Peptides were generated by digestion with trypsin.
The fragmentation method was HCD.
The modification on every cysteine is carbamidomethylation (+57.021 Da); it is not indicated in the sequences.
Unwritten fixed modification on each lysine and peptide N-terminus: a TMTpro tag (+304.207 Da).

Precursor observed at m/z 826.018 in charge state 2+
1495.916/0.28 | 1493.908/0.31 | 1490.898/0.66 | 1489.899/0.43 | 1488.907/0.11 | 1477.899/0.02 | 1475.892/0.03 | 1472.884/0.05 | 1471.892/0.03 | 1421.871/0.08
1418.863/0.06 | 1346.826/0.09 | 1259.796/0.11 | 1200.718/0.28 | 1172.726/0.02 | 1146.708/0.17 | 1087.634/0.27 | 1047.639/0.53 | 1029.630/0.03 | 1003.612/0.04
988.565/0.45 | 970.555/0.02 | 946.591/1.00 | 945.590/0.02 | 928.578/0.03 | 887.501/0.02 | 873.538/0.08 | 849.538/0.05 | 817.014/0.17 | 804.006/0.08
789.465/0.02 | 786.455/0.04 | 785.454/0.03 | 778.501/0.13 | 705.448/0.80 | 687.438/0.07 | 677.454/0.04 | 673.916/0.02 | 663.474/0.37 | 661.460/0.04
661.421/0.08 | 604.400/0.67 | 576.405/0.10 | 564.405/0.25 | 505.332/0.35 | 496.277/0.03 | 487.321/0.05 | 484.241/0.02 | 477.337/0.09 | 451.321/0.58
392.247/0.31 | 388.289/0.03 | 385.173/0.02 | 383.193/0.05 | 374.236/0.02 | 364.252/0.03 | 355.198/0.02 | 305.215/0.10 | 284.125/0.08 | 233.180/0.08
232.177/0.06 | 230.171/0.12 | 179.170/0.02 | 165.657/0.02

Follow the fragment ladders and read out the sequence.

The neutral mass calculated from the precursor m/z 826.018 and charge 2+ is 1650.021 Da.

Starting from water plus a proton (19.018), the y series reads from the C-terminus:
y1 451.321: +432.303 = K(+304.21)
y2 564.405: +113.084 = L/I
y3 663.474: +99.069 = V
y4 778.501: +115.027 = D
y5 849.538: +71.037 = A
y6 946.591: +97.053 = P
y7 1047.639: +101.048 = T
y8 1146.708: +99.069 = V
y9 1259.796: +113.088 = L/I
The last y ion falls 391.23 short of MH+, which corresponds to S with the terminal +304.21

From a start of one proton (1.007), the b ions read from the N-terminal end:
b1 392.247: +391.240 = S with the terminal +304.21
b2 505.332: +113.085 = L/I
b3 604.400: +99.068 = V
b4 705.448: +101.048 = T
b6 873.538: +168.090 = a gap, perhaps A + P
b7 988.565: +115.027 = D
b8 1087.634: +99.069 = V
b9 1200.718: +113.084 = L/I
From the final b ion to the full peptide (MH+, water subtracted): 432.30 = K(+304.21)

The peptide assignment is SLVTPADVIK, for which the calculated mass is 1650.021 Da. The masses do not tell L from I, so that choice is not read from the ladders.

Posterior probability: 0.99
Peak assignments: 284.125 is internal PAD, 305.215 is cleaved tag, 364.252 is a(1), 383.193 is internal PADV, 385.173 is internal TPAD, 392.247 is b(1), 451.321 is y(1), 477.337 is a(2), 487.321 is b(2)-H2O, 496.277 is internal PADVI, 505.332 is b(2), 564.405 is y(2), 576.405 is a(3), 604.400 is b(3), 663.474 is y(3), 677.454 is a(4), 687.438 is b(4)-H2O, 705.448 is b(4), 778.501 is y(4), 817.014 is p-H2O++, 849.538 is y(5), 873.538 is b(6), 928.578 is y(6)-H2O, 946.591 is y(6), 970.555 is b(7)-H2O, 988.565 is b(7), 1029.630 is y(7)-H2O, 1047.639 is y(7), 1087.634 is b(8), 1146.708 is y(8), 1172.726 is a(9), 1200.718 is b(9), 1259.796 is y(9)